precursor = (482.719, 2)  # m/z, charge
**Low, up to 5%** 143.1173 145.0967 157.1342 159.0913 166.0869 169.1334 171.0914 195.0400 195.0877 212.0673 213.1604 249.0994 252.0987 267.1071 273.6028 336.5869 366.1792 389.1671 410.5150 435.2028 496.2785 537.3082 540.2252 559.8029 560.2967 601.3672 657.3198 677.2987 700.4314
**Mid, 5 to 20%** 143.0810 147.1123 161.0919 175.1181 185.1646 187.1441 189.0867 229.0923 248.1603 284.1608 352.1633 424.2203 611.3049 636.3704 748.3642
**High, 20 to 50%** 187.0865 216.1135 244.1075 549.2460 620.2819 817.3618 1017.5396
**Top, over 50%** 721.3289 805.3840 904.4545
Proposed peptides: {"GWTANMER": "98%"}
Modifications: none
Molecular formula: C40H61N13O13S
Monoisotopic mass: 963.4233 Da
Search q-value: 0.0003
Precursor neutral mass: 963.423 Da
Stretches of unproven order: G1-W2, M6-E7
Peak annotations: 721.3289 -> y6, 620.2819 -> y5, 216.1135 -> a2, 549.2460 -> y4, 244.1075 -> b2, 175.1181 -> y1, 352.1633 -> y6-H2O²⁺, 159.0913 -> imm. W, 435.2028 -> y3

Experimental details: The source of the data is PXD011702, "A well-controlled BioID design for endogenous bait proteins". The sample derives from Homo sapiens. Recorded for this sample: strain: HCT116; material: cells; treatment: doxorubicin and biotin; dose: doxorubicin 1 µM; biotin 50 µM; time: 24 h; medium: McCoy's 5A with dialyzed FBS; extract: streptavidin enrichment of biotinylated proteins. Enzymatic digestion was performed using trypsin. Instrument: Q Exactive. Charge deconvolution was applied to those fragments whose charge was readable.